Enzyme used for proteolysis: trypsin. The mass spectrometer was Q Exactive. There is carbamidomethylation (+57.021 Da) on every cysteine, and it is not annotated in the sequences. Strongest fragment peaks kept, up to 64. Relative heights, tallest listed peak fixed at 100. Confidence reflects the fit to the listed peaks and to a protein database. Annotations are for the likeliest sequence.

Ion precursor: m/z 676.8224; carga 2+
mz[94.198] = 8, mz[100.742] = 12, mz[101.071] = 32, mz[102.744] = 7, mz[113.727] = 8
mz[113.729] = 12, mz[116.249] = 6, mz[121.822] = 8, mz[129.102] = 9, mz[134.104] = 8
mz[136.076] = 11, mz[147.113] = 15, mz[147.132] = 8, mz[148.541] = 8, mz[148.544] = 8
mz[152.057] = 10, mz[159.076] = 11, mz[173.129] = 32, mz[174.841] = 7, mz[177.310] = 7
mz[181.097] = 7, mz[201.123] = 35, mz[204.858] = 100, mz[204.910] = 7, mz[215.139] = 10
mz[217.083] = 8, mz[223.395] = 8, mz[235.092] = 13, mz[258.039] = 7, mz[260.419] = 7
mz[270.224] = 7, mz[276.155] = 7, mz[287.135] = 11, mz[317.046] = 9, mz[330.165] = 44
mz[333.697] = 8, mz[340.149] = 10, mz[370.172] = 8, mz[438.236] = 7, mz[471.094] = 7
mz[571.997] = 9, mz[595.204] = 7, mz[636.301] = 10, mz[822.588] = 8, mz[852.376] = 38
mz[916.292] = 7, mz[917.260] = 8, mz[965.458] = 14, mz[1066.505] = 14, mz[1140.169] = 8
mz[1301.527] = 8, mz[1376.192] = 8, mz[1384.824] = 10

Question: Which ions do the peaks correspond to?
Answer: 101.071: Q immonium | 129.102: y1-H2O | 147.113: y1 | 159.076: b2 | 276.155: y2 | 287.135: b3 | 370.172: b4-H2O | 636.301: y6 | 852.376: y8 | 965.458: y9 | 1066.505: y10

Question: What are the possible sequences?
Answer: TGQTISEASAMEK (confidence 99%)

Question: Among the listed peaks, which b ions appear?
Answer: b2 and b3.

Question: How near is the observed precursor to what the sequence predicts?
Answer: +1.0 ppm, based on a calculated m/z of 676.8217.

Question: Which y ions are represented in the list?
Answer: y1, y2, y6, y8, y9 and y10.

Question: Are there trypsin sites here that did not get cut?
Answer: There are none.